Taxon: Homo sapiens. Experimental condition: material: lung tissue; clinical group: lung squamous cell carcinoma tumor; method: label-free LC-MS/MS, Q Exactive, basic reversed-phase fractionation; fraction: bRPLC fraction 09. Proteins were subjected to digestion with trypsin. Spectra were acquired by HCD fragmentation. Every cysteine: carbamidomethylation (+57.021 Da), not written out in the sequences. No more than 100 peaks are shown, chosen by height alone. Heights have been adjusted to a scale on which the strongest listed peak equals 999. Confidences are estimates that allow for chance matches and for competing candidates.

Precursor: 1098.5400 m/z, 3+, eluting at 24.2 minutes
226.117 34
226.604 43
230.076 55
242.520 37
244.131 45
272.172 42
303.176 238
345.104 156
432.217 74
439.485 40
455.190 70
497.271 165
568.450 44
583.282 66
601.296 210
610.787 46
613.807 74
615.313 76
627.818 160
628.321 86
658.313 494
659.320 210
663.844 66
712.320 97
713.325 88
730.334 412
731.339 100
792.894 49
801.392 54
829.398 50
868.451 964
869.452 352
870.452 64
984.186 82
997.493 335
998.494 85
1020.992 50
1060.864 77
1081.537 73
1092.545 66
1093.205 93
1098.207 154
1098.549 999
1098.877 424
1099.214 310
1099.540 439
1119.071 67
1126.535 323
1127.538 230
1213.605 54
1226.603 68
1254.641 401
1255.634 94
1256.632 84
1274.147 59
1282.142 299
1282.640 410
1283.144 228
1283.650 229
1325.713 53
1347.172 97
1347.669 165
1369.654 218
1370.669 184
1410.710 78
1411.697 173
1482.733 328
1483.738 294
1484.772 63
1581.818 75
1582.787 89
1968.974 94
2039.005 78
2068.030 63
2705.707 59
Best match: DGGDKKEPTQAVVEEQVLDKEEPLPEEQR at M+1
Certainty: 90%
Calculated mass: 3291.6107 Da | Matched intensity: 81% | Backbone bonds with an ion: 17 of 28 | Neutral mass: 3292.598 Da (M+1 peak)
Fragment assignments:
parent^3+i: 1098.55
y7: 868.45
y5: 658.31
parent^3+2i: 1098.88
b7: 730.33
y22^2+i: 1282.64
y10: 1254.64
y7+i: 869.45
y8: 997.49
y12: 1482.73
y9: 1126.54
parent^3+3i: 1099.21
y22^2: 1282.14
y12+i: 1483.74
y2: 303.18
y9+i: 1127.54
y22^2+3i: 1283.65
y22^2+2i: 1283.14
y11: 1369.65
y5+i: 659.32
b6: 601.30
y11+i: 1370.67
internal-PTQAV: 497.27
y10^2: 627.82
b4: 345.10
parent^3: 1098.21
b7+i: 731.34
b7-18: 712.32
y10+i: 1255.63
b7-18+i: 713.33
y10^2+i: 628.32
y8+i: 998.49
y10+2i: 1256.63
b19: 2039.01
y24^2: 1410.71
y13: 1581.82
b12^2: 613.81
y3: 432.22
b5-18: 455.19
b12: 1226.60
y19^2: 1119.07
parent-17^3: 1092.55
b6-18: 583.28
y7+2i: 870.45
b3: 230.08
internal-DK: 244.13